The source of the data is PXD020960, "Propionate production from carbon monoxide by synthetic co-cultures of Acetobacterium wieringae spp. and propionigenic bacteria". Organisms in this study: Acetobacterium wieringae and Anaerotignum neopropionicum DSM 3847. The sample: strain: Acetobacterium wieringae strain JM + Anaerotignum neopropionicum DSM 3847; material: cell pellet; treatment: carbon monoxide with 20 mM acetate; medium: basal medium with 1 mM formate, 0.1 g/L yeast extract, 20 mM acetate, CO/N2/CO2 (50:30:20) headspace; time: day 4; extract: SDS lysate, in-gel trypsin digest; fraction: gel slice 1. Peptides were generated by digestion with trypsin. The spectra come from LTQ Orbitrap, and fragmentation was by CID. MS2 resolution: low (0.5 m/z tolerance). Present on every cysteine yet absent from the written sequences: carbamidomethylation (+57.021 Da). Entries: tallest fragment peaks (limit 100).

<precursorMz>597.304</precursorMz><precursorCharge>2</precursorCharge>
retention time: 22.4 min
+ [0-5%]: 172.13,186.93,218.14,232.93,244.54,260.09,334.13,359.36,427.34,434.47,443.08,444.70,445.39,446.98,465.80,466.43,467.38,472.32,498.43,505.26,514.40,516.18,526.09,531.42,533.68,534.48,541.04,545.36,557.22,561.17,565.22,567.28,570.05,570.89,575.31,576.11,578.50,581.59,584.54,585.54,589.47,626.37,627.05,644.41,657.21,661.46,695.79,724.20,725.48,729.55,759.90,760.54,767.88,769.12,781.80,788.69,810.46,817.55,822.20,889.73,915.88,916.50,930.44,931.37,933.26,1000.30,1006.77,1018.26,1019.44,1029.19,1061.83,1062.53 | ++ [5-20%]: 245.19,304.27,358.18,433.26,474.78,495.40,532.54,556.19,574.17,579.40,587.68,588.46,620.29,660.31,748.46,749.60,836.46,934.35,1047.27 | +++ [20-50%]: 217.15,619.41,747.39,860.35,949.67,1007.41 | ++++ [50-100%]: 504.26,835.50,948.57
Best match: MILSESVEER at M+1
Match probability: 90%
Competing matches: SVM(+15.99)LSDEGVIK (prob. 5%)
Elemental formula: C49H85N13O19S
Explained intensity: 51%
Observed mass: 1192.593 Da (M+1 peak)
Order not fixed by the main ion series: E9-R10
Fragment annotation, assuming the first:
a2: 217.15
b2: 245.19
y2: 304.27
b3: 358.18
b3 13C: 359.36
b4-H2O: 427.34
y3: 433.26
b4: 445.39
y8++: 474.78
y4-H2O: 514.40
y9++: 531.42
p-H2O++: 587.68
y5: 619.41
y5 13C: 620.29
b6: 661.46
y6: 748.46
y6 13C: 749.60
b7: 760.54
y7-H2O: 817.55
y7: 835.50
y7 13C: 836.46
y8: 948.57
y8 13C: 949.67